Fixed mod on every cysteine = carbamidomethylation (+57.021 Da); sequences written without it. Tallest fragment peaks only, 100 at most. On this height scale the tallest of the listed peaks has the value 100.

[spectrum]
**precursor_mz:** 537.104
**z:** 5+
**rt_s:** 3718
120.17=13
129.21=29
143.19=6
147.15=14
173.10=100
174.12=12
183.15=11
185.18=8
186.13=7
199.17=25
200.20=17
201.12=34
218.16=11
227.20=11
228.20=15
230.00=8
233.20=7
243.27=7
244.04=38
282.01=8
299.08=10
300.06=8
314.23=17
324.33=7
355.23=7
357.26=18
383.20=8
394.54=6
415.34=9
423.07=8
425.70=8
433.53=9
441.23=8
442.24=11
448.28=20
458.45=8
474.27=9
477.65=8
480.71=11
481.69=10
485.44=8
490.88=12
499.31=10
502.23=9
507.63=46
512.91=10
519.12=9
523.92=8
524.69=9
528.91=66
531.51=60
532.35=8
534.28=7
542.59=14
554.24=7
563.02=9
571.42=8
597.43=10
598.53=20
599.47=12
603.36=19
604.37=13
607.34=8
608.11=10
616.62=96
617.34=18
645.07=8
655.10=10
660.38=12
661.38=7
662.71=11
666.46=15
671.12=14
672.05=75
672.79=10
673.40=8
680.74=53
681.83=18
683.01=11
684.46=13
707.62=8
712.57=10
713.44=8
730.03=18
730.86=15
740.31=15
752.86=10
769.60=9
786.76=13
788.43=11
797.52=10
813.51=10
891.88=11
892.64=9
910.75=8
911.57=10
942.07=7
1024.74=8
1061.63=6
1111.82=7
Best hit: SILIDEKTPILVQGITGDKGTFHAK 99%
Mods: none
Chemical formula: C121H201N31O37
Monoisotopic mass: 2680.4800 Da
Matched intensity: 35%
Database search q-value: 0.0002
Species: Methylorubrum extorquens
Measured neutral mass: 2680.484 Da
Order not fixed by the main ion series: S1-I2, I4-K7, G14-I15, T16-D18
Explained peaks: y_1 147.15 | y_2 218.16 | y_3 355.23 | y_4 502.23 | y_5 603.36 | y_6 660.38 | y_7 788.43 | y_10 1061.63 | y_10(2+) 531.51 | y_12(2+) 616.62 | y_13(2+) 680.74 | y_14(2+) 730.03 | y_15(2+) 786.76 | y_17(2+) 891.88 | y_18(2+) 942.07 | b_2 201.12 | b_3 314.23 | b_9(2+) 499.31 | b_2-18 183.15 | a_2 173.10 | Imm-F 120.17 | y_6 13C 661.38

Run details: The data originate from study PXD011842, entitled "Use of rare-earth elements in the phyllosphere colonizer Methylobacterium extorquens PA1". The sample comes from Methylorubrum extorquens PA1. Sample details: strain: PA1; material: bacterial cells. Proteolytic enzyme: trypsin. The spectra come from Orbitrap Fusion, and fragmentation was by HCD. The fragment scans are low resolution (about ±0.5 m/z).